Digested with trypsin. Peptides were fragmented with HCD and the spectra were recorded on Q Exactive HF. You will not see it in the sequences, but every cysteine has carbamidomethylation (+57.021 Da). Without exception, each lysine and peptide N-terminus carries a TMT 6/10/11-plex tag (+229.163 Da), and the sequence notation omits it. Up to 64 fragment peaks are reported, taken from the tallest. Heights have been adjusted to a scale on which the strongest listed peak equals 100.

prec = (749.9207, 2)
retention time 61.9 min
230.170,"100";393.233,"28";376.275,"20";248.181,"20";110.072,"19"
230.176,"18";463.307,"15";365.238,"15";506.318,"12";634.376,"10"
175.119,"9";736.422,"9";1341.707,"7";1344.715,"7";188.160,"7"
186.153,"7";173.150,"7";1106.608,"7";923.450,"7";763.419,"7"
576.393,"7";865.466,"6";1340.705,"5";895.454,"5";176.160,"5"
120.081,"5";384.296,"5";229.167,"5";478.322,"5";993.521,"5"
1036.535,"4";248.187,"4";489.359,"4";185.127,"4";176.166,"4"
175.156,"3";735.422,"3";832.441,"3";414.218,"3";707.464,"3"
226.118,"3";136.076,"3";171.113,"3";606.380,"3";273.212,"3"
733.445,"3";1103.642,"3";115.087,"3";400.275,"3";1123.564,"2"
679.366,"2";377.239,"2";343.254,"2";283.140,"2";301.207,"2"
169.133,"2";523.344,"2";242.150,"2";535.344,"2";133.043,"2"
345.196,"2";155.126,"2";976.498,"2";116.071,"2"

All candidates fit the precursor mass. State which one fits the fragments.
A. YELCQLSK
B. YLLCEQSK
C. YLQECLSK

C, peptide YLQECLSK. b and y ions matched in the spectrum: 8 for A, 8 for B and 14 for C.

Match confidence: 0.99
Ions assigned: y(1) 376.275, y(2) 463.307, y(3) 576.393, y(4) 736.422, y(5) 865.466, y(6) 993.521, y(7) 1106.608, b(1) 393.233, b(2) 506.318, b(3) 634.376, b(4) 763.419, b(5) 923.450, b(6) 1036.535, b(7) 1123.564, y(6)-NH3 976.498, a(1) 365.238, a(2) 478.322, a(3) 606.380, a(4) 735.422, a(5) 895.454, C(cam) immonium 133.043, Y immonium 136.076, intact tag 230.170